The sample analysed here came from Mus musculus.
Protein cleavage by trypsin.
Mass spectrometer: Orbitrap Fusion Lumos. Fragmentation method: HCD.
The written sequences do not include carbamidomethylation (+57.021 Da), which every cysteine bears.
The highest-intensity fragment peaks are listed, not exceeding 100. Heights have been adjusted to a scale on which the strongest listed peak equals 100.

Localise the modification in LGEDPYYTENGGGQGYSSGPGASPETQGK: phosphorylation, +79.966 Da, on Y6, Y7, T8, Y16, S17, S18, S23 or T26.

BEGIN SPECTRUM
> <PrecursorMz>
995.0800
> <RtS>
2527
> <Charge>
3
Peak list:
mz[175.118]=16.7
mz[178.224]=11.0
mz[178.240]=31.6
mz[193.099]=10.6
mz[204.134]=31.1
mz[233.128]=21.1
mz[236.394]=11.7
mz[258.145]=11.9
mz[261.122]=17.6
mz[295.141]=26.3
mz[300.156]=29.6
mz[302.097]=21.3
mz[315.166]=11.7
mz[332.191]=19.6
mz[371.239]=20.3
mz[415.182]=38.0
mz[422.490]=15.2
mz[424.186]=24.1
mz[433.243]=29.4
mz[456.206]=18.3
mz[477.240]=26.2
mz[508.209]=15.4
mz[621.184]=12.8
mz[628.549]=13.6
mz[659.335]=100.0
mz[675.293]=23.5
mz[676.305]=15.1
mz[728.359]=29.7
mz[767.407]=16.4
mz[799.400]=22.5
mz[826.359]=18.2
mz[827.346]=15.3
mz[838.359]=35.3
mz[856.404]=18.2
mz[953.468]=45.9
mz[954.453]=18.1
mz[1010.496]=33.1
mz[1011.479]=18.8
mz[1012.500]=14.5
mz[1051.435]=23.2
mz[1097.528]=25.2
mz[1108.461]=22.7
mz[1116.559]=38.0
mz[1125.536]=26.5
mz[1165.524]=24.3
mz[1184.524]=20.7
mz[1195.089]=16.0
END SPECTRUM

Looking at y4 at 433.243 and y6 at 659.335, the match is with S23, not with T26. The signal assigned to y10 at 1051.435 and y11 at 1108.461 is compatible with S23 and not with S18. What is seen for y10 at 1051.435 and y11 at 1108.461 fits S23 and does not fit S17. Modified at S23: LGEDPYYTENGGGQGYSSGPGAS(+79.97)PETQGK.

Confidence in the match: near certain, 99%
Assigned peaks: y2 204.134, y3 332.191, y4 433.243, y6 659.335, y10 1051.435, y11 1108.461, b3 300.156, b4 415.182, b6 675.293, b7 838.359, y3-NH3 315.166, y7-H3PO4 728.359, y8-H3PO4 799.400, y9-H3PO4 856.404, y10-H3PO4 953.468, y10-H3PO4^2 477.240, y11-H3PO4 1010.496, y12-H3PO4 1097.528, internal PY-CO 233.128, internal PY 261.122, internal GED 302.097, internal PYY 424.186, internal PETQ 456.206